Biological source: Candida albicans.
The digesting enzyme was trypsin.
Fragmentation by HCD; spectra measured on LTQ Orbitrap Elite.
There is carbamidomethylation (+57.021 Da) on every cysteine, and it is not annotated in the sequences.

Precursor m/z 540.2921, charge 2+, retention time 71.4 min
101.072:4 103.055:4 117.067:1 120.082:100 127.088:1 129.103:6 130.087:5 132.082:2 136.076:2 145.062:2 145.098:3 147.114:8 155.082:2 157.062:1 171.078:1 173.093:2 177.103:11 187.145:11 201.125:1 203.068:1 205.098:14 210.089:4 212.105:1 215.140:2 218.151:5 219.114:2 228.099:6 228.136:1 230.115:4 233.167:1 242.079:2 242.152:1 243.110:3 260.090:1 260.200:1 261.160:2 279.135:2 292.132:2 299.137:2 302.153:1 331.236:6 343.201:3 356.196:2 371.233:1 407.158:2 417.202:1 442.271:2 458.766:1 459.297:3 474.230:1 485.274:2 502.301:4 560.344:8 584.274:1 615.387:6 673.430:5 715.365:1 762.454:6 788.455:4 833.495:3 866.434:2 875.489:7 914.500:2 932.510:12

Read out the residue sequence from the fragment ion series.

Given a precursor m/z of 540.2921 and a charge of 2+, the neutral mass equals 1078.570 Da.

y series, read from the C-terminus, starting from water plus a proton (19.018):
y1 147.114: +128.096 = K
y2 218.151: +71.037 = A
y3 331.236: +113.085 = L/I
y4 459.297: +128.061 = Q
y5 560.344: +101.047 = T
y6 673.430: +113.086 = L/I
y7 788.455: +115.025 = D
y8 875.489: +87.034 = S
y9 932.510: +57.021 = G
Delta mass, final y ion to intact peptide (MH+): 147.07 = F

Starting from a proton (1.007), the b series reads from the N-terminus:
b2 205.098: +204.091 = a mass that would fit F + G
b3 292.132: +87.034 = S
b4 407.158: +115.026 = D

The matching peptide is FGSDLTQLAK; 1078.566 Da is its calculated mass. These steps cannot tell L from I.

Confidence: 0.99
Marked peaks: 147.114 = y1 +K; 218.151 = y2 +A; 331.236 = y3 +L; 459.297 = y4 +Q; 560.344 = y5 +T; 673.430 = y6 +L; 788.455 = y7 +D; 875.489 = y8 +S; 932.510 = y9 +G; 205.098 = b2 +FG; 292.132 = b3 +S; 407.158 = b4 +D; 129.103 = y1-H2O; 130.087 = y1-NH3; 201.125 = y2-NH3; 442.271 = y4-NH3; 914.500 = y9-H2O; 177.103 = a2; 187.145 = internal LT-CO; 203.068 = internal SD; 212.105 = internal TQ-H2O; 215.140 = internal LT; 230.115 = internal TQ; 242.079 = internal GSD-H2O; 242.152 = internal QL; 260.090 = internal GSD; 343.201 = internal LTQ; 417.202 = internal SDLT; 101.072 = Q immonium; 120.082 = F immonium
Another precursor seems to contribute: GSTAFLNQLK (2+), giving 145.062 = b2; 260.200 = y2; 502.301 = y4; 615.387 = y5; 762.454 = y6; 833.495 = y7